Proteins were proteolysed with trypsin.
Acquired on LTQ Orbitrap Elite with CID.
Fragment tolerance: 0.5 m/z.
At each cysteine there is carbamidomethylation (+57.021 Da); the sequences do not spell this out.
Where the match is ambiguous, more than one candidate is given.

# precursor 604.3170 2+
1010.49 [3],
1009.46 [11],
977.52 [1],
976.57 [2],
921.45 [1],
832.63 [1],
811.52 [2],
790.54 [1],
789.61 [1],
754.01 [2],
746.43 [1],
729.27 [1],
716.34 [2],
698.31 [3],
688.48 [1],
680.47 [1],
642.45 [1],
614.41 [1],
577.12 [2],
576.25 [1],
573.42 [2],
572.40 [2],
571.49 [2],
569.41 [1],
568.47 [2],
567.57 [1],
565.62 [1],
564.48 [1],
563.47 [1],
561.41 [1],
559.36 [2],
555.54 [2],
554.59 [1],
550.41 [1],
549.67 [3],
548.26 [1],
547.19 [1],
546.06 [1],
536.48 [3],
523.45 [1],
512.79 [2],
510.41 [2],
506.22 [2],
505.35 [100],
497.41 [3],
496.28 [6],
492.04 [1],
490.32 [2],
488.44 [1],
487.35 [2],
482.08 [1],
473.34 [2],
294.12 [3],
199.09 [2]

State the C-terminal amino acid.
Lysine, written K.

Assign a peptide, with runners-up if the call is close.
VVPTLSTTDM(ox)K
Assignment confidence: 0.99
Could also be: -

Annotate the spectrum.
505.35	y9^2
1009.46	y9
496.28	y9-H2O^2
1010.49	y9+i
294.12	y2
811.52	y7

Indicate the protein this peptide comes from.
Nuclear factor related to kappa-B-binding protein (NFRKB, Q6P4R8), residues 235 to 245.